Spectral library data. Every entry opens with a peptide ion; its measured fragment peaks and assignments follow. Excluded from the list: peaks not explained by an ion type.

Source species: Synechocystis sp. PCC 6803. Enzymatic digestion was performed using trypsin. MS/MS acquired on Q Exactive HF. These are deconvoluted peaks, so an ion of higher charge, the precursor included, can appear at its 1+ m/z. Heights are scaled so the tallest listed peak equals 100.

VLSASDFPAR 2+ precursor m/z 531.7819
120.081 <2>(Imm-F)  131.081 <4>(int. SA-CO)  159.076 <5>(int. SA)
175.119 <8>(y1)  185.165 <70>(a2)  201.123 <3>(int. LS)
213.159 <28>(b2)  246.156 <1>(y2)  282.178 <4>(b3-H2O)
300.191 <5>(b3)  326.182 <5>(y3-NH3)  343.208 <8>(y3)
490.277 <39>(y4)  605.303 <6>(y5)  692.335 <18>(y6)
763.372 <14>(y7)  832.393 <3>(y8-H2O)  850.404 <100>(y8)
945.475 <1>(y9-H2O)  963.487 <7>(y9)
Est. probability: 99%

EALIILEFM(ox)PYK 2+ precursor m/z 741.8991
147.113 <9>(y1)  173.092 <16>(a2)  183.076 <14>(b2-H2O)
199.180 <25>(int. LI-CO)  201.087 <80>(b2)  227.175 <19>(int. LI)
233.128 <5>(int. PY-CO)  243.134 <5>(int. LE)  261.123 <6>(int. PY)
296.160 <21>(b3-H2O)  298.212 <5>(int. ALI)  310.176 <6>(y2)
314.171 <100>(b3)  340.259 <4>(int. LII)  356.217 <5>(int. ILE)
389.218 <5>(y3-H2O)  399.260 <17>(a4)  407.228 <65>(y3)
409.244 <16>(b4-H2O)  427.255 <35>(b4)  490.266 <10>(y4-CH4SO)
522.328 <5>(b5-H2O)  537.237 <6>(y4-NH3)  540.339 <9>(b5)
554.264 <12>(y4)  637.334 <10>(y5-CH4SO)  701.332 <22>(y5)
766.376 <16>(y6-CH4SO)  830.374 <30>(y6)  879.460 <42>(y7-CH4SO)
943.458 <57>(y7)  992.544 <54>(y8-CH4SO)  1056.542 <58>(y8)
1105.628 <17>(y9-CH4SO)  1169.626 <16>(y9)
Est. probability: 99%

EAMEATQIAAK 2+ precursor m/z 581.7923
102.055 <19>(a1)  104.053 <100>(Imm-M)  129.102 <91>(y1-H2O)
130.086 <34>(y1-NH3)  147.113 <60>(y1)  173.092 <31>(a2)
183.076 <19>(b2-H2O)  201.087 <61>(b2)  218.150 <16>(y2)
233.095 <9>(int. ME-CO)  261.090 <34>(int. ME)  289.186 <32>(y3)
314.117 <36>(b3-H2O)  332.127 <14>(b3)  402.270 <17>(y4)
530.329 <12>(y5)  631.377 <52>(y6)  702.414 <86>(y7)
813.446 <18>(y8-H2O)  831.456 <72>(y8)  962.496 <25>(y9)
Est. probability: 99%